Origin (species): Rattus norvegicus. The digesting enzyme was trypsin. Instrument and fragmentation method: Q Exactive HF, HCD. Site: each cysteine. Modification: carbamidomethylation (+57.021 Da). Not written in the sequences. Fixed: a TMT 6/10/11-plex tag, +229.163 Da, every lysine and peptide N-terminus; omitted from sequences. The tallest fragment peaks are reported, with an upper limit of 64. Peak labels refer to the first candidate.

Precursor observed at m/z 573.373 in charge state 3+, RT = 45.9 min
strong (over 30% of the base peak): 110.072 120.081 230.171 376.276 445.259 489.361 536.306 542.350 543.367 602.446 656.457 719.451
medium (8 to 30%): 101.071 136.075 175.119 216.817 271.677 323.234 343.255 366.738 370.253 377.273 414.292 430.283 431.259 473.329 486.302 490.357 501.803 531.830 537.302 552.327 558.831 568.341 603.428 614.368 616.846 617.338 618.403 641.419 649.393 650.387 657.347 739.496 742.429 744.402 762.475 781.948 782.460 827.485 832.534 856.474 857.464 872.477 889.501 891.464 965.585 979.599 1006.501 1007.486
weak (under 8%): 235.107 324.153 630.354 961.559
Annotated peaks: 376.276 (y1); 489.361 (y2); 602.446 (y3); 739.496 (y4); 370.253 (y4^2+); 965.585 (y6); 531.830 (y7^2+); 430.283 (b2); 543.367 (b3); 656.457 (b4); 979.599 (b7); 558.831 (b8^2+); 832.534 (b6-H2O); 324.153 (int(PPE)); 110.072 (imm(H)); 230.171 (cleaved tag)
Best match: SLILPPEHILK (confidence 0.98)
PTMs: only the fixed ones
Formula: C76[13C]8H142N16[15N]2O19
Theoretical neutral mass: 1717.0908 Da
Cleavages seen: 8 of 10